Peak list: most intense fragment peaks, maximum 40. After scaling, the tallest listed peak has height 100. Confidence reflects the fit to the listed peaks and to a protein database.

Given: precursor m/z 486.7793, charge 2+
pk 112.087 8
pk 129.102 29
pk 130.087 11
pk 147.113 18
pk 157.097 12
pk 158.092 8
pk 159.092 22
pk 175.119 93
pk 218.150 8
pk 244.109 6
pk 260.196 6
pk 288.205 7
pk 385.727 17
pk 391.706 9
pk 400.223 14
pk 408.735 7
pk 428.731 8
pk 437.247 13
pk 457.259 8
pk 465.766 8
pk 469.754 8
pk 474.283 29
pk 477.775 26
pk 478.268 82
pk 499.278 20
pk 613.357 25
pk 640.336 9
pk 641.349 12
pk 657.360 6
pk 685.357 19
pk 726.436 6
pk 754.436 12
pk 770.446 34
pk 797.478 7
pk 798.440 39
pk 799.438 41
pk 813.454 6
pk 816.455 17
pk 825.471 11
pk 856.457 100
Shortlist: {"VGWRWIR": "almost certain"}
Modifications: none; Theoretical neutral mass: 971.5454 Da; Precursor error: -1.3 ppm; Explained intensity: 80%
Assigned peaks:
ion	m/z
y(6)-17	856.457
y(1)	175.119
parent-17^2+	478.268
y(5)-17	799.438
b(6)	798.440
a(6)	770.446
y(3)	474.283
a(2)	129.102
parent-18^2+	477.775
y(4)-17	613.357
imm. W	159.092
b(4)	499.278
b(5)	685.357
y(5)-17^2+	400.223
y(6)^2+	437.247
b(2)	157.097
y(1)-17	158.092
y(6)-17^2+	428.731
imm. R-17	112.087
y(3)-17	457.259
y(5)^2+	408.735
y(2)	288.205
int(GW)	244.109
a(5)	657.360

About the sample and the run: Experimental condition: run type: standard. Acquired with HCD fragmentation. Source: synthetic peptides.